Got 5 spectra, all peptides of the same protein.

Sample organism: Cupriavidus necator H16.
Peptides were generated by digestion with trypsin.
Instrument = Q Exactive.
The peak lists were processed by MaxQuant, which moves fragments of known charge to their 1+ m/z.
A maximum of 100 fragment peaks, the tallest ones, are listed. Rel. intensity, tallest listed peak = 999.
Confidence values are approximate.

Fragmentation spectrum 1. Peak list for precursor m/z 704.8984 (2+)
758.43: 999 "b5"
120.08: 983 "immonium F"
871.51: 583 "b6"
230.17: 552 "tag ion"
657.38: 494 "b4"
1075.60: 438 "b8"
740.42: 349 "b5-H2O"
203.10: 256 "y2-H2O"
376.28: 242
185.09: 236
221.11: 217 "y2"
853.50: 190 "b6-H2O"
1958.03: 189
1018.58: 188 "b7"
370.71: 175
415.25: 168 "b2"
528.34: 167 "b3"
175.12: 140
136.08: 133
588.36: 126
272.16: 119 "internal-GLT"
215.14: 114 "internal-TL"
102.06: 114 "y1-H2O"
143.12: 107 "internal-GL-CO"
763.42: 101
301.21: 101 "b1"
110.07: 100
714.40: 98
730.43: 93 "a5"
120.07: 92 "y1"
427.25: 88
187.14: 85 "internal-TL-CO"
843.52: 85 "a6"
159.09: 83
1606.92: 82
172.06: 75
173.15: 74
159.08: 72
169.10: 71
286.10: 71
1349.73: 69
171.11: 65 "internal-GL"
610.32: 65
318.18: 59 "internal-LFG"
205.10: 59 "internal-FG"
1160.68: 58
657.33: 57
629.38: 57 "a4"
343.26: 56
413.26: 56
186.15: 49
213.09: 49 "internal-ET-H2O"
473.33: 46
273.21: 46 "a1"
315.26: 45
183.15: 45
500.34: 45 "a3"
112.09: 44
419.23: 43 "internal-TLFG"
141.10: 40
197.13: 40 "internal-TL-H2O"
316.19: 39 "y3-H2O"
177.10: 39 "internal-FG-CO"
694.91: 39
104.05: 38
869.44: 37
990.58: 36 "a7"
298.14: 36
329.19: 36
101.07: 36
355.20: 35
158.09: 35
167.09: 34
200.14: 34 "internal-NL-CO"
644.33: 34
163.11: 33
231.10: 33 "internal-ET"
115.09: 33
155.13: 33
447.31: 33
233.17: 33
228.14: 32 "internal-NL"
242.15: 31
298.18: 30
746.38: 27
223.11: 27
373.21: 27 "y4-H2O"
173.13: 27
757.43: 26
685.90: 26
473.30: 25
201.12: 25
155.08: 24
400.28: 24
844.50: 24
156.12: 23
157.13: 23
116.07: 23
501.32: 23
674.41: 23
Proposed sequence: (tmt)-ANLETLFGLTT
Certainty: 0.99

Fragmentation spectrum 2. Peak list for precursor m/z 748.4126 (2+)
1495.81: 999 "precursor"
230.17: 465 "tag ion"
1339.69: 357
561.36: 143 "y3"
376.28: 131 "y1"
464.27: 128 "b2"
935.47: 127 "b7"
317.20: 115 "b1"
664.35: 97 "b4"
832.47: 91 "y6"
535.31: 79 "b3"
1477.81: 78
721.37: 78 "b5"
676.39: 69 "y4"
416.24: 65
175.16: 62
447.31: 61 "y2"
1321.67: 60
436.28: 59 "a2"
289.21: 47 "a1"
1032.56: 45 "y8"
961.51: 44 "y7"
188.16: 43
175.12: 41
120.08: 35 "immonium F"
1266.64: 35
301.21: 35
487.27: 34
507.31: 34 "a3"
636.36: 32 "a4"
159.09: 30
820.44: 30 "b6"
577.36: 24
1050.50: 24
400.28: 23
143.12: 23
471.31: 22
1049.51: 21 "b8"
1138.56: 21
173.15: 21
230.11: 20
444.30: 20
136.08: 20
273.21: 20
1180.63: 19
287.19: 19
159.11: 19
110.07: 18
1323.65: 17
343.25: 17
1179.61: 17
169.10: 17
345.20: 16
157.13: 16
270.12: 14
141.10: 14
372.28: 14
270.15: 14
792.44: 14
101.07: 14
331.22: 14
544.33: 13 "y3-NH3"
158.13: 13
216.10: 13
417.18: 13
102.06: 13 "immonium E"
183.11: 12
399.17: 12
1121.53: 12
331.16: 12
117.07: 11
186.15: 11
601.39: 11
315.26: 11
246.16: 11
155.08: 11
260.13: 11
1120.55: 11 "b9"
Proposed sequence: (tmt)-SFAEGVDNAK(tmt)
Certainty: 0.99

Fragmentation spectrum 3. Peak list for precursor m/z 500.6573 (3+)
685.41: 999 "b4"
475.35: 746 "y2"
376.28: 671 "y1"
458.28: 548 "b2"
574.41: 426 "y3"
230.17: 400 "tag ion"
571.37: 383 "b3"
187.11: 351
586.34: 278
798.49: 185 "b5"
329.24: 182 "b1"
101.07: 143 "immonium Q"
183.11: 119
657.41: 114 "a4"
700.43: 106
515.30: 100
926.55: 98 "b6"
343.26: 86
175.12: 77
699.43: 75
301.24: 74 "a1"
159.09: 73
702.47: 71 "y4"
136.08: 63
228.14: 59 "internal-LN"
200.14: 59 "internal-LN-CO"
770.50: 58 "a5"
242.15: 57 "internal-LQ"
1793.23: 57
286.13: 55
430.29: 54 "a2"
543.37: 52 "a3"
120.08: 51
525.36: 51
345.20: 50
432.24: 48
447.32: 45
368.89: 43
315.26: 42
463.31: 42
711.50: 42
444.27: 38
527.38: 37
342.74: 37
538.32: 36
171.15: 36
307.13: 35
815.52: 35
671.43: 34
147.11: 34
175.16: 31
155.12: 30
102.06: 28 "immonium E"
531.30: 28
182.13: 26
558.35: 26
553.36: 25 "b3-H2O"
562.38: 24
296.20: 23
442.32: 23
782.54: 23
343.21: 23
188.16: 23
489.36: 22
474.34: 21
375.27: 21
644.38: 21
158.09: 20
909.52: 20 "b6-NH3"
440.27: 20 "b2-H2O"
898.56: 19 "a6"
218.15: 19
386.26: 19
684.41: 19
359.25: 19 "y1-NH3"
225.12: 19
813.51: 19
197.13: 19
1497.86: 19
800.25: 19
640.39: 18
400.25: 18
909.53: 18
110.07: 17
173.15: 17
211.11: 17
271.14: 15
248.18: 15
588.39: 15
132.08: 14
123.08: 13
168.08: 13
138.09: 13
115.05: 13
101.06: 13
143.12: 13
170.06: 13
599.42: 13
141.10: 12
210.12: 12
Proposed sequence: (tmt)-VELNLQVVK(tmt)
Certainty: 0.99

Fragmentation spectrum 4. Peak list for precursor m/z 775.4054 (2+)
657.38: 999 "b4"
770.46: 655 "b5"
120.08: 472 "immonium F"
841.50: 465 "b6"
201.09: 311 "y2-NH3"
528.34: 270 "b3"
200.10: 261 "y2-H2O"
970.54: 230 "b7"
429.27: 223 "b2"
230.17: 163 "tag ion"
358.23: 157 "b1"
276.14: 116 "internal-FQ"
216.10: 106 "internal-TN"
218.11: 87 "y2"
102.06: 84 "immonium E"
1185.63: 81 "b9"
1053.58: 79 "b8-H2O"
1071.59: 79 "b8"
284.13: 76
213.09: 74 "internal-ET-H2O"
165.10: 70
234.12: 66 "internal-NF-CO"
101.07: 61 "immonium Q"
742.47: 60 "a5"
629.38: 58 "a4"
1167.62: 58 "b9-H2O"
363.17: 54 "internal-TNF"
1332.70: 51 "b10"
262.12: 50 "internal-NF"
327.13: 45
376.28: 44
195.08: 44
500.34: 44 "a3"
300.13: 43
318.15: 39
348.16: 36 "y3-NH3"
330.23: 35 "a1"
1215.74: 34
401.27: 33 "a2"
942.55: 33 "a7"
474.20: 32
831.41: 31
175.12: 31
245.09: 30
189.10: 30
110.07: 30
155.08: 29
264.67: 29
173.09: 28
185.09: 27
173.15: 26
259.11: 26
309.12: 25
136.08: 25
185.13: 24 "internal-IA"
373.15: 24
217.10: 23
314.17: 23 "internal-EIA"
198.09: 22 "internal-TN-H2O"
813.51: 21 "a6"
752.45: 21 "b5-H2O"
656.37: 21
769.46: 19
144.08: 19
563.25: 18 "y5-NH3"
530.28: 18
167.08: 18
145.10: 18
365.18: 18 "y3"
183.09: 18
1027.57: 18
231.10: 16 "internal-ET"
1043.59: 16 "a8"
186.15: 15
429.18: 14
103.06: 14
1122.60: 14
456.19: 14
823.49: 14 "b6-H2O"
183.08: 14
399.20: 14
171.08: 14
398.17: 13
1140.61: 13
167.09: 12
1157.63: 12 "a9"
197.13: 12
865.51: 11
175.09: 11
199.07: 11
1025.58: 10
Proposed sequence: (tmt)-QAVEIAETNFQA
Certainty: 0.99

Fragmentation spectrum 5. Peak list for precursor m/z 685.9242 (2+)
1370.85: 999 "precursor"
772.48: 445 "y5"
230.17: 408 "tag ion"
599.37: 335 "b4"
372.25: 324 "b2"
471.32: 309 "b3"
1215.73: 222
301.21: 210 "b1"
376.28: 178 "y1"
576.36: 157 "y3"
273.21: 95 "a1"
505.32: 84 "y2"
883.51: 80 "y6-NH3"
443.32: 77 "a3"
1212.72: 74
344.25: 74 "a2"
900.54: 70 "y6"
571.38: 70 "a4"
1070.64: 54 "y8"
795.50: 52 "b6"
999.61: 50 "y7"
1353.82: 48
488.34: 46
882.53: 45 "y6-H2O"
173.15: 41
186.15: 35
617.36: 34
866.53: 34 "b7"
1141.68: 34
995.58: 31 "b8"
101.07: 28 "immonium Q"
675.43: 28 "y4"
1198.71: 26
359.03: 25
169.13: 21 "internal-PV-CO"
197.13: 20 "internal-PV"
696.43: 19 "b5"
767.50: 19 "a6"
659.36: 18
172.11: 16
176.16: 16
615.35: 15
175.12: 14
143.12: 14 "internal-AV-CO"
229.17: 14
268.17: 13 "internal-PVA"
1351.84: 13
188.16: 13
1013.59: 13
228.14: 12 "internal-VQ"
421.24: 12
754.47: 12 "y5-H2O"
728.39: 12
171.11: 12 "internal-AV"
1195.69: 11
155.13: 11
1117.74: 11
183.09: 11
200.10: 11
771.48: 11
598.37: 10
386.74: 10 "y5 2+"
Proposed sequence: (tmt)-AAVQPVAEK(tmt)
Certainty: 0.99

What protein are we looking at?
Phasin (phaP1, Q0KBV4).

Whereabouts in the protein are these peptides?
ANLETLFGLTT (14-24), VELNLQVVK (34-42), SFAEGVDNAK (44-53), AAVQPVAEK (70-78), QAVEIAETNFQA (154-165).

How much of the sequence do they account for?
51 of 192 residues, which is 27%.